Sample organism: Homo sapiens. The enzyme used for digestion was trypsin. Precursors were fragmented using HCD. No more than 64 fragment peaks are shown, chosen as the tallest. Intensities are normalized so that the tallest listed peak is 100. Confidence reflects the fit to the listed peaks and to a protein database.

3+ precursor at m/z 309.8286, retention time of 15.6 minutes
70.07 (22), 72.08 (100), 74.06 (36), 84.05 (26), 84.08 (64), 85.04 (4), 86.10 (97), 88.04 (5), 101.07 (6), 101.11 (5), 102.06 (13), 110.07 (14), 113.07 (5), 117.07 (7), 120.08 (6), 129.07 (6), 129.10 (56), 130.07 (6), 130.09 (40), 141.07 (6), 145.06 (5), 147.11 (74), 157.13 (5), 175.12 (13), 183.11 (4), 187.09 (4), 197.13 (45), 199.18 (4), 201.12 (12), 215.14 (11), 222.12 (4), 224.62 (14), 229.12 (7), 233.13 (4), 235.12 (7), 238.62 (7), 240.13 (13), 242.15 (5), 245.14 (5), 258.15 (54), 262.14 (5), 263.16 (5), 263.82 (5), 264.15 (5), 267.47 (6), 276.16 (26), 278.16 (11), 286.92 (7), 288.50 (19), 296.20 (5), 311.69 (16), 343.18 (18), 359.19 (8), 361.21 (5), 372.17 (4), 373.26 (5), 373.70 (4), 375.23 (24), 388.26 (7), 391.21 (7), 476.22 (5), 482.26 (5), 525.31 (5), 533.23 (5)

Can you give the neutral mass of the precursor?
Using (m/z − 1.00728) × 3, the mass is 926.464 Da.

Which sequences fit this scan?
{"M(+15.99)GTPHLQK": "firm"}

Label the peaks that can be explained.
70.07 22 Imm-P
72.08 100 ?
74.06 36 y1 2+
84.05 26 Imm-Q-NH3
84.08 64 Imm-K-NH3
85.04 4 ?
86.10 97 Imm-L/I
88.04 5 ?
101.07 6 Imm-Q
101.11 5 Imm-K
102.06 13 ?
110.07 14 Imm-H
113.07 5 ?
117.07 7 ?
120.08 6 ?
129.07 6 ?
129.10 56 y1-H2O
130.07 6 ?
130.09 40 y1-NH3
141.07 6 b2-CH4SO
145.06 5 ?
147.11 74 y1
157.13 5 ?
175.12 13 ?
183.11 4 ?
187.09 4 ?
197.13 45 ?
199.18 4 ?
201.12 12 ?
215.14 11 ?
222.12 4 ?
224.62 14 ?
229.12 7 ?
233.13 4 ?
235.12 7 ?
238.62 7 ?
240.13 13 ?
242.15 5 ?
245.14 5 ?
258.15 54 y2-NH3
262.14 5 ?
263.16 5 y4 2+
263.82 5 ?
264.15 5 ?
267.47 6 ?
276.16 26 ?
278.16 11 ?
286.92 7 ?
288.50 19 p-CH4SO 3+
296.20 5 ?
311.69 16 y5 2+
343.18 18 ?
359.19 8 ?
361.21 5 ?
372.17 4 ?
373.26 5 ?
373.70 4 ?
375.23 24 ?
388.26 7 y3
391.21 7 ?
476.22 5 ?
482.26 5 ?
525.31 5 y4
533.23 5 ?

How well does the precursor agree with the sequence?
Theoretical m/z = 309.8287, thus error = -0.4 ppm.

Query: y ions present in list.
y1, y3, y4 and y5.

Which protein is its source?
Dynamin-2 (DNM2, P50570), residues 272 to 279; the same sequence is also encoded elsewhere (other genes: 1).

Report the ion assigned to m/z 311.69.
You are looking at y5 2+ at m/z 311.69, which corresponds to the last 5 residues (PHLQK), charge 2+.